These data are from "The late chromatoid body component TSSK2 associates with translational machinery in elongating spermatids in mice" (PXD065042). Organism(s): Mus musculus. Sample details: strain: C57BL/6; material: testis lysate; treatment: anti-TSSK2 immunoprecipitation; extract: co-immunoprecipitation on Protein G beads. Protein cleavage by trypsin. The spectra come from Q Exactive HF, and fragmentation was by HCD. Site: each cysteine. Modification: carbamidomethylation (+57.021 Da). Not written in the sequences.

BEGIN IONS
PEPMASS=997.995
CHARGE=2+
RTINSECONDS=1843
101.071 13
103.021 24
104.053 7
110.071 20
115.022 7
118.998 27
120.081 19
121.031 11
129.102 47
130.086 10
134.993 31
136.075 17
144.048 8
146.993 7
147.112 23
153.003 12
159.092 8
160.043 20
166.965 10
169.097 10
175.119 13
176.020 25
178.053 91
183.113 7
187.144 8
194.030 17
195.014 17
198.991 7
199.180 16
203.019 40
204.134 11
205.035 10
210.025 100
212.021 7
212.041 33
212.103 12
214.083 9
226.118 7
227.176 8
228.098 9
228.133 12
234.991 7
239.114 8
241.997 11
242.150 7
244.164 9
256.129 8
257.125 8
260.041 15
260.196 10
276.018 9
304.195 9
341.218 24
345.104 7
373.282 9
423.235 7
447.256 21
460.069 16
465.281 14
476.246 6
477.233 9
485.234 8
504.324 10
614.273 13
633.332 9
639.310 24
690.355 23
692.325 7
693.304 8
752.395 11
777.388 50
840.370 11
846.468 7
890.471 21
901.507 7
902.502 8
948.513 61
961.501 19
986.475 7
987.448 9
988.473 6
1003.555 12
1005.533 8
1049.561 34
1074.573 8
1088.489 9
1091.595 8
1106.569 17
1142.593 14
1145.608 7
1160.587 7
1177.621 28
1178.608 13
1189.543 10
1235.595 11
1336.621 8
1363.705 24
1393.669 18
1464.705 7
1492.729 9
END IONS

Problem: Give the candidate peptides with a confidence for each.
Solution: {"GSSLGTEWQTPVISETFR": 0.99}

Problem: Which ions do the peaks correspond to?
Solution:
* 101.071 = imm Q
* 120.081 = imm F
* 159.092 = imm W
* 175.119 = y1
* 214.083 = b3-H2O
* 423.235 = y3
* 485.234 = b6-H2O
* 614.273 = b7-H2O
* 639.310 = y5
* 752.395 = y6
* 948.513 = y8
* 1049.561 = y9
* 1160.587 = y10-NH3
* 1177.621 = y10
* 1363.705 = y11

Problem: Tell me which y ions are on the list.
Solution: y1, y3, y5, y6, y8, y9, y10 and y11.

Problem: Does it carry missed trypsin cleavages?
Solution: No.

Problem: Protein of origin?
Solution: Centrosomal protein of 85 kDa (Cep85, Q8BMK0), residues 25 to 42.